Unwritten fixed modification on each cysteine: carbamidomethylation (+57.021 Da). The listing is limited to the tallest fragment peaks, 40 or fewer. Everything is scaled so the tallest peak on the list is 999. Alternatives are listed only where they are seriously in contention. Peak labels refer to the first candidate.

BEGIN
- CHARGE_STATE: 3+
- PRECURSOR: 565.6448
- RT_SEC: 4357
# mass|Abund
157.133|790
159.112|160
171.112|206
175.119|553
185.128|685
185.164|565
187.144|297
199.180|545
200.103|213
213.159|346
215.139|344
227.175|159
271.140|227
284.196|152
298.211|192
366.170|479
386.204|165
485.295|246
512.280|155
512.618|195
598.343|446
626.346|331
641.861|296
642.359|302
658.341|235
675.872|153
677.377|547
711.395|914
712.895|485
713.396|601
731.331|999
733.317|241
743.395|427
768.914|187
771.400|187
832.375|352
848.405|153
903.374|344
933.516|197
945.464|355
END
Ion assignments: y1 +R 175.119 | y8^2 485.295 | y10^2 +PE 598.343 | y11^2 +S 641.861 | y12^2 +A 677.377 | y13^2 +A 712.895 | b3 +AAQ 271.140 | y11^2 isotope 642.359 | y13^2 isotope 713.396
Likeliest peptide: AAQAASPEPVRDLITR
P(correct): 90%
Other possibilities: -
Modified residues: none
Chemical formula: C72H123N23O24
Monoisotopic mass: 1693.9111 Da
Mass error: +0.8 ppm
Share of listed intensity explained: 26%
Bonds covered: 6 of 15
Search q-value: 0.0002
Protein: Transcriptional regulator, TetR family (SPO0576, Q5LVW9)
Measured neutral mass: 1693.913 Da

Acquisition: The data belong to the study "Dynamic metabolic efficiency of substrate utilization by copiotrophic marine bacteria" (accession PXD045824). The study covers Alteromonas macleodii and Ruegeria pomeroyi DSS-3. Conditions of this sample: strain: DSS-3; material: cells; medium: acetate. The proteins had been digested by trypsin. Acquired on Orbitrap Fusion.